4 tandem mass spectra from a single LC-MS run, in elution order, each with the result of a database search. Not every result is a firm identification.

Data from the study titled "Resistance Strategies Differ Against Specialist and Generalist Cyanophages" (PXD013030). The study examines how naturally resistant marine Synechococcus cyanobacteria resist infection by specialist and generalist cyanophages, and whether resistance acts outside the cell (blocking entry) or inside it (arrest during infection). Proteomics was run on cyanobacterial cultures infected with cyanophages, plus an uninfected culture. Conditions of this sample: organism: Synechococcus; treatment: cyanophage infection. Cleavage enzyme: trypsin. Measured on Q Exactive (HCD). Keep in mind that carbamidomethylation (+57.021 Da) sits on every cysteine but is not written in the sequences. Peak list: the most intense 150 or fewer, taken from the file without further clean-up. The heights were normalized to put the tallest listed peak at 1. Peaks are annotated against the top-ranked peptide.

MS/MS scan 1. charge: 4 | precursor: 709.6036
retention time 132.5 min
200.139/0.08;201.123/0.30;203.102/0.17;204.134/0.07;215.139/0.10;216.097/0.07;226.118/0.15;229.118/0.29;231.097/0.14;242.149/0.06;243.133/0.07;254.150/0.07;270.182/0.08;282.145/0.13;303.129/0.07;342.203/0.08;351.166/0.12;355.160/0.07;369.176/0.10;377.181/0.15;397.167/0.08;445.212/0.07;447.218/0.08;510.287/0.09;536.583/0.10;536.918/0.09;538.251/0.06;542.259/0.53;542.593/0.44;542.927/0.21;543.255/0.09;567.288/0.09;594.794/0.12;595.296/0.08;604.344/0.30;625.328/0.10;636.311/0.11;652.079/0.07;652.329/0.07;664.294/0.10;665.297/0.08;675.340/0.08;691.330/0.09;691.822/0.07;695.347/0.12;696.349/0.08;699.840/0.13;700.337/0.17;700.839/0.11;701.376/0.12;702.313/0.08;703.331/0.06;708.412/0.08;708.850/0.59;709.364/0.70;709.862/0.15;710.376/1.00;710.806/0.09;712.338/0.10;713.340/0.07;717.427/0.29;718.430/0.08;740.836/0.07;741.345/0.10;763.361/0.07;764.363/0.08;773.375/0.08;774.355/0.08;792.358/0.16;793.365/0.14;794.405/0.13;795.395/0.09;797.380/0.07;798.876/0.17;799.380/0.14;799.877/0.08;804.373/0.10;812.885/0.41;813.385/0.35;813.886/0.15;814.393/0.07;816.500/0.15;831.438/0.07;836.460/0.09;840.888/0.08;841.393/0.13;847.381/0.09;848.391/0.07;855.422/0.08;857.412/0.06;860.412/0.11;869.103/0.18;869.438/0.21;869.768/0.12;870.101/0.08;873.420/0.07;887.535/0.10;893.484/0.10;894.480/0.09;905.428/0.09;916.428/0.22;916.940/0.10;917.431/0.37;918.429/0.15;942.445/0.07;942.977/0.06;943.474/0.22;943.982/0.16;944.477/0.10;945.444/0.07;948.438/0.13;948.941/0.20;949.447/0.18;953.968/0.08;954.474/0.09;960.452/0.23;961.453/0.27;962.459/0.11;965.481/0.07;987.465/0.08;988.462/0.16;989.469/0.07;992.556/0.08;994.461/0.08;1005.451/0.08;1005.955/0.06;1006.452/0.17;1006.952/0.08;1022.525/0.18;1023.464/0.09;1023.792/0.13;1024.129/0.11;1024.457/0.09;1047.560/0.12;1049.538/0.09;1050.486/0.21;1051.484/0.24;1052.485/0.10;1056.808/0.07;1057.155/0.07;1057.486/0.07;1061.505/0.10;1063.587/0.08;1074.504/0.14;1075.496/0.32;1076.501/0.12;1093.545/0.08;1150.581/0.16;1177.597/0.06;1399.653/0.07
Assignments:
- a2, 203.102
- b2, 231.097
- y4, 567.288
- b6-18, 625.328
- y17^3, 636.311
- y24^4, 652.079
- y24^4 M+1, 652.329
- y5, 695.347
- y5 M+1, 696.349
- y6, 794.405
- y14^2, 798.876
- y14^2 M+1, 799.380
- y14^2 M+2, 799.877
- y24^3, 869.103
- y24^3 M+1, 869.438
- y24^3 M+2, 869.768
- y24^3 M+3, 870.101
- y7, 893.484
- y7 M+1, 894.480
- y17-17^2, 945.444
- y17^2, 953.968
- y17^2 M+1, 954.474
- y8, 992.556
- y19^2, 1061.505
- y9, 1063.587
Proposed peptide: TEPTTLASQPNVDTSHAAVVVQQTYR with a sodium ion in place of a proton (+21.982 Da); the site is not settled 40%; or another sequence or form 60%

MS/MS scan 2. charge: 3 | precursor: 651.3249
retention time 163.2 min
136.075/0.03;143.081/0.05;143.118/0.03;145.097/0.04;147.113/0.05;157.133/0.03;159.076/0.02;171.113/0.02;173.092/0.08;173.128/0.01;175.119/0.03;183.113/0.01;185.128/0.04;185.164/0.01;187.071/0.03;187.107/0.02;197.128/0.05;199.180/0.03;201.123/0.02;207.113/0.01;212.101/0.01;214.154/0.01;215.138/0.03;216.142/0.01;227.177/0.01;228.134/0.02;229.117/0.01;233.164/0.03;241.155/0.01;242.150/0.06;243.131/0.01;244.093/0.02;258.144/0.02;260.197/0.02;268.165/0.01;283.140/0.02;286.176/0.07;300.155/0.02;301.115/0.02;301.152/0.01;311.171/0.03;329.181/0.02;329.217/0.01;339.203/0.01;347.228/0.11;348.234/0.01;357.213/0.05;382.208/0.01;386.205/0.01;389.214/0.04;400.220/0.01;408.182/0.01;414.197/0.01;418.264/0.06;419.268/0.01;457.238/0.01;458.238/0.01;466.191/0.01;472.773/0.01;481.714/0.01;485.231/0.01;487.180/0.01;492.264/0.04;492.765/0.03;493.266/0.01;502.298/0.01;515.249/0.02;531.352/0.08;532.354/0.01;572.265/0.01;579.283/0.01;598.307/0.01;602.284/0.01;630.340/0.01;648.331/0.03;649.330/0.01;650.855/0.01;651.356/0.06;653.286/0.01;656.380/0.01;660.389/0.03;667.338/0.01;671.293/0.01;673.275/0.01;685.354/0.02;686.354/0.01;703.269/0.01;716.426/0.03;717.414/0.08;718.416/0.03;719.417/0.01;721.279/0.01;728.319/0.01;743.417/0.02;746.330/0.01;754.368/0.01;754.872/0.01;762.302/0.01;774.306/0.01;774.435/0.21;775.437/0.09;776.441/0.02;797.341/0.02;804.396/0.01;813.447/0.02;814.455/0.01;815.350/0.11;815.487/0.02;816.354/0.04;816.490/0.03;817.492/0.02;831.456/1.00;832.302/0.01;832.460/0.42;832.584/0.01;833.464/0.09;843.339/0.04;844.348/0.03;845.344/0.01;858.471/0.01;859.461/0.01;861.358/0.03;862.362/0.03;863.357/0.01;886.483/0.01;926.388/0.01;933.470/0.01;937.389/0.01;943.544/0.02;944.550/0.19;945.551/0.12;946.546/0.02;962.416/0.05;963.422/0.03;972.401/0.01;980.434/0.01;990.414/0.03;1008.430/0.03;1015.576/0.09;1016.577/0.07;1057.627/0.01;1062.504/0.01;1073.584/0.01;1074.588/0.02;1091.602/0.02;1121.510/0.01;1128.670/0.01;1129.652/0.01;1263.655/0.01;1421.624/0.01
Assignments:
- b2, 143.081
- internal-AV-28, 143.118
- y1, 147.113
- internal-LA-28, 157.133
- internal-SA, 159.076
- internal-AV, 171.113
- internal-LA, 185.128
- internal-AD, 187.071
- internal-VS, 187.107
- y4-17^2, 201.123
- a3, 214.154
- internal-IGG, 228.134
- b3, 242.150
- internal-GGE, 244.093
- internal-AVS, 258.144
- y2, 260.197
- internal-GEL, 300.155
- internal-GGGE, 301.115
- b4-18, 311.171
- b4, 329.181
- y3-18, 329.217
- y3, 347.228
- y3 M+1, 348.234
- b5-18, 382.208
- b5, 400.220
- y4, 418.264
- y4 M+1, 419.268
- y10^2, 472.773
- b6, 515.249
- y5, 531.352
- y5 M+1, 532.354
- b7, 602.284
- y6, 660.389
- y14-17^2, 667.338
- b8-18, 671.293
- y7, 717.414
- y7 M+1, 718.416
- y7 M+2, 719.417
- b9-18, 728.319
- b9, 746.330
- y8, 774.435
- y8 M+1, 775.437
- y8 M+2, 776.441
- y9-18, 813.447
- y9-18 M+1, 814.455
- y9, 831.456
- y9 M+1, 832.460
- y9 M+2, 833.464
- b10-18, 843.339
- b10-18 M+1, 844.348
- b10-18 M+2, 845.344
- b10, 861.358
- b10 M+1, 862.362
- y10, 944.550
- y10 M+1, 945.551
- y10 M+2, 946.546
- a11, 980.434
- b11-18, 990.414
- b11, 1008.430
- y11-17, 1074.588
- y11, 1091.602
- b12, 1121.510
- y13, 1263.655
- b16, 1421.624
Proposed peptide: AAVSADSSGS(+27.99)FIGGGELASLK 65%; or AAVSADS(+27.99)SGSFIGGGELASLK 10%; or AAVSADSS(+27.99)GSFIGGGELASLK 10%
Same sequence; the site is what is uncertain.

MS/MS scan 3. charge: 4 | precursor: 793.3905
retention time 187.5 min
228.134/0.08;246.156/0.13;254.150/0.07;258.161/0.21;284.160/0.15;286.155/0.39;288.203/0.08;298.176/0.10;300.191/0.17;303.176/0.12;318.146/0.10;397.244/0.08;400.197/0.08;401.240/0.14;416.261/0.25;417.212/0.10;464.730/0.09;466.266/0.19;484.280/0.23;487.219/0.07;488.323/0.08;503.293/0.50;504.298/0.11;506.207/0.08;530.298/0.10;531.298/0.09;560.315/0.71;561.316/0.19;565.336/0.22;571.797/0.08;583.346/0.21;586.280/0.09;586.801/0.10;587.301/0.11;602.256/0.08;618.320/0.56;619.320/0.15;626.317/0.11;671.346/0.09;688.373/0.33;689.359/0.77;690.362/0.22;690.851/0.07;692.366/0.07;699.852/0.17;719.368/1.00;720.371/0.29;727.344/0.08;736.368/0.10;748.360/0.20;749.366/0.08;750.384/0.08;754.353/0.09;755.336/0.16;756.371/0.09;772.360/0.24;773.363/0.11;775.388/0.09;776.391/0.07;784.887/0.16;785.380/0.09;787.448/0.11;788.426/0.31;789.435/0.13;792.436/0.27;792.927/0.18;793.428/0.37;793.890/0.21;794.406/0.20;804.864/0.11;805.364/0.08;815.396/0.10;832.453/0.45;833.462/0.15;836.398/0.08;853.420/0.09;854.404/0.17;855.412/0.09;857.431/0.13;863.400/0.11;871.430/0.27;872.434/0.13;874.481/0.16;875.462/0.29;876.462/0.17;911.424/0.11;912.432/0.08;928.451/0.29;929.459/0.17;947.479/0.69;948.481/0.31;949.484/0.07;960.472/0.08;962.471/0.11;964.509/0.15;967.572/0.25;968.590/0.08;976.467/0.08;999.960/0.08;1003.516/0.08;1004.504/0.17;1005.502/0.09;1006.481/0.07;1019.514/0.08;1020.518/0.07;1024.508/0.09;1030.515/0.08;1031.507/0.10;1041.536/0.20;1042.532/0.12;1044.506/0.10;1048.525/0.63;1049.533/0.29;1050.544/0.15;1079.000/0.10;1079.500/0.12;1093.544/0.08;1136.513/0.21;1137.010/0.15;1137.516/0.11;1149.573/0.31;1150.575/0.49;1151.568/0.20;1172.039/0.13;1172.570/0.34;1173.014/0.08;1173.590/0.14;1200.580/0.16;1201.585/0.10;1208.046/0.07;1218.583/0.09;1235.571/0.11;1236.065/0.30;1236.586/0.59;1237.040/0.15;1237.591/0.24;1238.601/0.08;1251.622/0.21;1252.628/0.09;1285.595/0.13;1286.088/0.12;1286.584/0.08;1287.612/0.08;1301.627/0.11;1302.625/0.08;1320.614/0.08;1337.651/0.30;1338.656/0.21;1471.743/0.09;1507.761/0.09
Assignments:
- internal-VGA, 228.134
- y2-17, 286.155
- b3, 300.191
- y2, 303.176
- b4, 401.240
- y3, 416.261
- b5-18, 484.280
- y4, 503.293
- y4 M+1, 504.298
- y5, 560.315
- y5 M+1, 561.316
- b6-18, 583.346
- y6-18, 671.346
- y6, 689.359
- y6 M+1, 690.362
- y7, 788.426
- y7 M+1, 789.435
- y15^2, 804.864
- y15^2 M+1, 805.364
- y8, 875.462
- y8 M+1, 876.462
- y18^2, 999.960
- y9, 1004.504
- y9 M+1, 1005.502
- y20^2, 1079.000
- y20^2 M+1, 1079.500
- y21^2, 1136.513
- y21^2 M+1, 1137.010
- y21^2 M+2, 1137.516
- y22^2, 1172.039
- y24^2, 1236.065
- y25^2, 1285.595
- y25^2 M+1, 1286.088
- y25^2 M+2, 1286.584
Proposed peptide: SVITTVVGAADSASRFPSASDM(+15.99)ESVQ(+0.98)GSIQR 95%
PTMs: oxidation on M22 and deamidation on Q26
Explained intensity: 27%
Order taken from the database: S1-I3, T5-V6, G8-A9, S12-A13, S14-F16, P17-M22, Q30-R31

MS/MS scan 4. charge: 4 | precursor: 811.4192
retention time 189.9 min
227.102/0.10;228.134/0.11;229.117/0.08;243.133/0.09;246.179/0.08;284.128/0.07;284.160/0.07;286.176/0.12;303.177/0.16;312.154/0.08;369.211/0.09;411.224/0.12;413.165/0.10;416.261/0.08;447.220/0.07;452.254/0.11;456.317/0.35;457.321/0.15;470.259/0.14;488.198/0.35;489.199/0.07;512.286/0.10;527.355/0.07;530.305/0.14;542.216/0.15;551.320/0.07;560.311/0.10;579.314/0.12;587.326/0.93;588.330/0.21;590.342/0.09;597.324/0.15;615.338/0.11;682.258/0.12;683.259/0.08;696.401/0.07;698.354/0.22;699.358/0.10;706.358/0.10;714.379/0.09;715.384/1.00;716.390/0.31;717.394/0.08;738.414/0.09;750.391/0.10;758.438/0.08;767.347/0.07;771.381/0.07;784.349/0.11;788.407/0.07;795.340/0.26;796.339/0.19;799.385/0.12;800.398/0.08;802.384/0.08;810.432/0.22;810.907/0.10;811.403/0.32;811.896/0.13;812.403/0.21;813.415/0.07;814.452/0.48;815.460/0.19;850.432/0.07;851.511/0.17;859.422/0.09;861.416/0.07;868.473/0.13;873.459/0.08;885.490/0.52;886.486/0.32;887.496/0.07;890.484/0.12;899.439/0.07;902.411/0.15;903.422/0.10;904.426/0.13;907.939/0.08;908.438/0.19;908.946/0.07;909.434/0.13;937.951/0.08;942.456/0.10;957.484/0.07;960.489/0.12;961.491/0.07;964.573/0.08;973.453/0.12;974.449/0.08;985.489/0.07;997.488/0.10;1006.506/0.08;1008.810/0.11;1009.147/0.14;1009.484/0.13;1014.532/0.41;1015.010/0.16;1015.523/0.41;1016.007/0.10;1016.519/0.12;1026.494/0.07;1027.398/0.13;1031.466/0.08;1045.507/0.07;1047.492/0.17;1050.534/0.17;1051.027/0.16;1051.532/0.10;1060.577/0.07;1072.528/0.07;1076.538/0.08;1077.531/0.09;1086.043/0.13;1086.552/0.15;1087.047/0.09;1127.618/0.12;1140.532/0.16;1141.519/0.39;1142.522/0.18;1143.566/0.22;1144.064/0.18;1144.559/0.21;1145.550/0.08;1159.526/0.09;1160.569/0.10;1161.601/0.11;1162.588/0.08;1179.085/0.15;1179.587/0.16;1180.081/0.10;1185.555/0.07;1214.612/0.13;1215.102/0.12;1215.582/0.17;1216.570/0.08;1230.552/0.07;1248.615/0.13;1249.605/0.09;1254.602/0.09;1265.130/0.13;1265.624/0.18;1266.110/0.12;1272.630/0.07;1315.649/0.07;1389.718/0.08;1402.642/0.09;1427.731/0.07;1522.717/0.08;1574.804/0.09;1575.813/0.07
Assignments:
- internal-VQ, 228.134
- internal-T(+27.99)V, 229.117
- internal-LE, 243.133
- b3, 286.176
- y2, 303.177
- b4-18, 369.211
- y3, 416.261
- y4, 530.305
- y5, 587.326
- y5 M+1, 588.330
- b6-18, 597.324
- b6, 615.338
- y6-17, 698.354
- y6-17 M+1, 699.358
- b15^2, 714.379
- y6, 715.384
- y6 M+1, 716.390
- y6 M+2, 717.394
- y7, 814.452
- y7 M+1, 815.460
- b9-18, 868.473
- y8, 885.490
- y8 M+1, 886.486
- y8 M+2, 887.496
- y16-18^2, 899.439
- y18-17^2, 1006.506
- y9, 1014.532
- y18^2, 1015.010
- y19^2, 1050.534
- y19^2 M+1, 1051.027
- y19^2 M+2, 1051.532
- y20-17^2, 1077.531
- y20^2, 1086.043
- y20^2 M+1, 1086.552
- y20^2 M+2, 1087.047
- y10, 1127.618
- y21^2, 1143.566
- y21^2 M+1, 1144.064
- y21^2 M+2, 1144.559
- y22^2, 1179.085
- y22^2 M+1, 1179.587
- y22^2 M+2, 1180.081
- y24^2, 1265.130
- y24^2 M+1, 1265.624
- b16, 1574.804
- b16 M+1, 1575.813
Proposed peptide: SVVTT(+27.99)VVTAADAAGRFPSQNDLEAVQGNIQR 55%; or SVVT(+27.99)TVVTAADAAGRFPSQNDLEAVQGNIQR 10%; or another sequence or form 35%
Same sequence; the site is what is uncertain.